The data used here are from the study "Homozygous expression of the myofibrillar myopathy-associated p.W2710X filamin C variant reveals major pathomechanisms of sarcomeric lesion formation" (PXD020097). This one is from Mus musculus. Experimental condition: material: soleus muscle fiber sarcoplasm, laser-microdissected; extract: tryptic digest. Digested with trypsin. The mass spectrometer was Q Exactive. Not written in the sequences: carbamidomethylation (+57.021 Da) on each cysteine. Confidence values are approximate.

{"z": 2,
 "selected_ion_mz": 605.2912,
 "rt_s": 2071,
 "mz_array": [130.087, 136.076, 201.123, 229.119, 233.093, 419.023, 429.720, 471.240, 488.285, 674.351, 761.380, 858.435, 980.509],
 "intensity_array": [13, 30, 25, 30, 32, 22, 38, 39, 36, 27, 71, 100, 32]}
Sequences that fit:
- YSTPSGEALER (prob. 90%)
Molecular formula: C51H80N14O20
Precursor error: +0.4 ppm
Matched intensity: 75%
Backbone bonds with an ion: 4 of 10
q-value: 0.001
Measured neutral mass: 1208.568 Da
Peak labels: 136.076 -> imm(Y) | 233.093 -> b2-H2O+ | 429.720 -> y8++ | 471.240 -> y9-H2O++ | 488.285 -> y4+ | 674.351 -> y6+ | 761.380 -> y7+ | 858.435 -> y8+